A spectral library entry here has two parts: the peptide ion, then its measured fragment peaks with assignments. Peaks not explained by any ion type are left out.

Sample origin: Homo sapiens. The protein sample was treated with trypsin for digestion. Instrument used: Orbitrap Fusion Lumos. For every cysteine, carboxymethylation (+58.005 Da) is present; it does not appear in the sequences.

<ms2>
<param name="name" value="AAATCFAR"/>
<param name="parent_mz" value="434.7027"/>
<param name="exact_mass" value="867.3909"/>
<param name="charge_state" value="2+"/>
<masses>115.087 143.081 145.097 158.091 173.092 175.119 214.118 246.154 328.145 354.658 376.194 390.176 393.224 554.237 655.285 708.311 726.322 779.344 797.360</masses>
<heights>50 52 7 4 8 29 8 5 5 13 4 8 14 45 65 14 100 3 14</heights>
<ion>"a2" "b2" "internal AT-CO" "y1-NH3" "internal AT" "y1" "b3" "y2" "y5++" "y6-H2O++" "y3-NH3" "y7-H2O++" "y3" "y4" "y5" "y6-H2O" "y6" "y7-H2O" "y7"</ion>
</ms2>
Assignment confidence: almost certain

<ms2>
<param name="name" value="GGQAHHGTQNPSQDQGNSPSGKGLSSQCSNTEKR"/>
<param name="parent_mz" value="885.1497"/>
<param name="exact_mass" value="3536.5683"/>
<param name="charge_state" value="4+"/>
<masses>175.118 303.214 428.178 437.699 486.206 494.719 543.243 577.757 578.247 586.767 588.262 641.786 642.280 708.306 734.371 746.337 763.826 772.335 800.846 850.722 851.054 868.909 874.401 877.380 895.390 901.383 912.427 971.424 988.430 997.962 1029.787 1053.492 1061.993 1110.484 1111.488 1119.513 1172.523 1175.020 1183.534 1197.525 1227.042 1275.575 1367.607</masses>
<heights>16 21 14 10 10 63 23 18 10 28 10 16 11 35 14 11 10 23 12 25 46 68 28 18 19 13 37 15 100 58 10 29 30 16 16 51 9 19 22 24 10 16 16</heights>
<ion>"y1" "y2" "internal PSQD" "b9++" "b10-NH3++" "b10++" "b11++" "b12-H2O++" "b12-NH3++" "b12++" "b6" "b13-H2O++" "b13-NH3++" "b14++" "y6" "b8" "b15-NH3++" "b15++" "b16++" "y24+++" "y24+++ M+1" "y16++" "b9" "y7-H2O" "y7" "b18++" "y17++" "b10-NH3" "b10" "y19++" "y29+++" "y20-NH3++" "y20++" "y9" "y9 M+1" "y21++" "b12" "y22-NH3++" "y22++" "y10" "y23++" "y24++" "y12"</ion>
</ms2>
Assignment confidence: almost certain